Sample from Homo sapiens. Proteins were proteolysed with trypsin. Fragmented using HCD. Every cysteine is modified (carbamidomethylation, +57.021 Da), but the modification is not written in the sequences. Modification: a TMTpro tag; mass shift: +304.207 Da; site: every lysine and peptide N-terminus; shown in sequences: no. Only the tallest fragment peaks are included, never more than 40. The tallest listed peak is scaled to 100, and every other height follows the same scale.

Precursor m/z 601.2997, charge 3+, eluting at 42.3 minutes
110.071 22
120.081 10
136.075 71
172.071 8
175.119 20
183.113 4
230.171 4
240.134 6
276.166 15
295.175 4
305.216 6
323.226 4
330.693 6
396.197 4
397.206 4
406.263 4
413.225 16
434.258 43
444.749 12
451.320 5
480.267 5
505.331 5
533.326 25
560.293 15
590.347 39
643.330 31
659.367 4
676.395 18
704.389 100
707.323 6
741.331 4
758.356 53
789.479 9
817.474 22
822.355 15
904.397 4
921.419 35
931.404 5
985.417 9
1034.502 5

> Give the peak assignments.
110.071 H immonium | 120.081 F immonium | 136.075 Y immonium | 172.071 int GN | 175.119 y1 | 276.166 y2 | 305.216 cleaved tag | 396.197 y3-NH3 | 406.263 a1 | 413.225 y3 | 434.258 b1 | 505.331 a2 | 533.326 b2 | 560.293 y4 | 590.347 b3 | 643.330 y5-CH4SO | 676.395 a4 | 704.389 b4 | 707.323 y5 | 758.356 y6-CH4SO | 789.479 a5 | 817.474 b5 | 822.355 y6 | 921.419 y7-CH4SO | 985.417 y7 | 1034.502 y8-CH4SO

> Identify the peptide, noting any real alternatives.
EVGNLYDM(ox)FHTR, 0.99